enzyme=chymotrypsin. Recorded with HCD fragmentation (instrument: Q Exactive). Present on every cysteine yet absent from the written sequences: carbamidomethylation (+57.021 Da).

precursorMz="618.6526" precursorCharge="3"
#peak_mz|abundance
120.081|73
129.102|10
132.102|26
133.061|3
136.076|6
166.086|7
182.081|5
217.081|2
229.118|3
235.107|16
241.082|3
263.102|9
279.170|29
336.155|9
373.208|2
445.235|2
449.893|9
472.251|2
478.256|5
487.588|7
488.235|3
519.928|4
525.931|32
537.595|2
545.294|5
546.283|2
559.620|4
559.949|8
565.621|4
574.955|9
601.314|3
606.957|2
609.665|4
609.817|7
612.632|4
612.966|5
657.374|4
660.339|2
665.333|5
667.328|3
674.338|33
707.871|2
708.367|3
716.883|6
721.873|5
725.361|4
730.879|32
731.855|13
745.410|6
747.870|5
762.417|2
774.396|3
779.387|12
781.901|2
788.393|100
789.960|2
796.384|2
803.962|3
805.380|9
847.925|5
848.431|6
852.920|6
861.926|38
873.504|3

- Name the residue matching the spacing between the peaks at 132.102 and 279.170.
  Gap 147.068: phenylalanine (F), residue mass 147.068.

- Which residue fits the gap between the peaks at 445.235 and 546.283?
  gap=101.048; residue=threonine (T); residue mass=101.048

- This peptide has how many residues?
  Residues: 15.

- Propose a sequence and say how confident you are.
    RCKTAKKSEEEIDFL: 0.99

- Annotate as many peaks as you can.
  imm. F (120.081) | y_1 (132.102) | internal SE (217.081) | internal ID (229.118) | internal DF-28 (235.107) | internal DF (263.102) | y_2 (279.170) | b_6^2 (373.208) | b_3 (445.235) | b_9^2 (545.294) | b_4 (546.283) | b_10^2 (609.817) | b_11-18^2 (665.333) | b_11^2 (674.338) | b_12-18^2 (721.873) | b_12^2 (730.879) | b_6 (745.410) | b_13-18^2 (779.387) | b_13^2 (788.393) | b_14-18^2 (852.920) | b_14^2 (861.926) | b_7 (873.504)

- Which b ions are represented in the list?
  b3, b4, b6, b7, b9, b10, b11, b12, b13 and b14.

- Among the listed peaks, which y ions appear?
  y1 and y2.

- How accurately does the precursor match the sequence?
  The theoretical m/z is 618.6524, which gives an error of +0.4 ppm.